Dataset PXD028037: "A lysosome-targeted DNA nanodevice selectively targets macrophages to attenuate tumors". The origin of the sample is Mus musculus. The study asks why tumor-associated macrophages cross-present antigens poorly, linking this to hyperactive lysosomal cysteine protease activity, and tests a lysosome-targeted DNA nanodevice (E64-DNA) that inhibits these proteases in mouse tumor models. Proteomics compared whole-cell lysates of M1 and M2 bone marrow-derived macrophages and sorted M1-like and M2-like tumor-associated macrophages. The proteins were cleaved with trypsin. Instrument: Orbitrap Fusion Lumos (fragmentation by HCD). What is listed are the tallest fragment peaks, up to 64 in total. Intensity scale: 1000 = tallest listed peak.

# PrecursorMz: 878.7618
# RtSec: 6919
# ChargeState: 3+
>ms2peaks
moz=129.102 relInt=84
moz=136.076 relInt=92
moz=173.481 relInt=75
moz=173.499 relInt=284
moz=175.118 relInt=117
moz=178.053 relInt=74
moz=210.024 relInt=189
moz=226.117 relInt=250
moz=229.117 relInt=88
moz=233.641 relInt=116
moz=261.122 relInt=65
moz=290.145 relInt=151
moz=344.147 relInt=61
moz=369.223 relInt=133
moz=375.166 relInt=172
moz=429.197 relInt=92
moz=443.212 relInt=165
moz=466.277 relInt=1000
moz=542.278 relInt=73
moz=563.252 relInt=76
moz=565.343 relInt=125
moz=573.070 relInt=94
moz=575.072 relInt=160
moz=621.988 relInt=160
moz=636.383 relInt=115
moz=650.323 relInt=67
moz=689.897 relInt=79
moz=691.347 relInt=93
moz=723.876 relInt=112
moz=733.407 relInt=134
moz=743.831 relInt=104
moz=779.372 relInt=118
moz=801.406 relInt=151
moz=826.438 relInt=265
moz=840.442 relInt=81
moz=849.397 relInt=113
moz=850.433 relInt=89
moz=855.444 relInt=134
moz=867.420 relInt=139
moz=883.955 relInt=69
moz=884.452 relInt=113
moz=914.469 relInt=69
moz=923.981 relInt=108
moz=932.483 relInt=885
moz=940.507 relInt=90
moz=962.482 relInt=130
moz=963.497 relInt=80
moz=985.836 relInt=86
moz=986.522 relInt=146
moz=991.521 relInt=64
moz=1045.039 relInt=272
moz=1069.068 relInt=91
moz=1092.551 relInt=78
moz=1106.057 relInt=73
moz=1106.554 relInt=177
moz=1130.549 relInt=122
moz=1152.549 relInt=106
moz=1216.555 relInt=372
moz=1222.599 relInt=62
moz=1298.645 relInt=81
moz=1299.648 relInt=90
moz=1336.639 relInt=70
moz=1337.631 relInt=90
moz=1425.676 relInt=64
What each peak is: 175.118 y1, 369.223 y3, 466.277 y4, 233.641 y4^2, 565.343 y5, 636.383 y6, 914.469 y8, 1130.549 y10, 1298.645 y12, 849.397 b7, 962.482 b8, 1222.599 b10, 1336.639 b11, 779.372 y14-H2O^2, 375.166 int(PYN), 136.076 Y immonium, 1299.648 y12+i, 1337.631 b11+i
First choice: LKEEGYELPYNPATDDYAVPPPR
Confidence in the match: confident, 99%
Modifications: none; Chemical formula: C120H176N28O39; Calculated monoisotopic mass: 2633.2649 Da; Matched intensity: 30%; Cleavages seen: 11 of 22; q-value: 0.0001; Observed mass: 2633.264 Da; Order taken from the database: L1-E7, P9-Y10, P12-A13, T14-D15, D16-Y17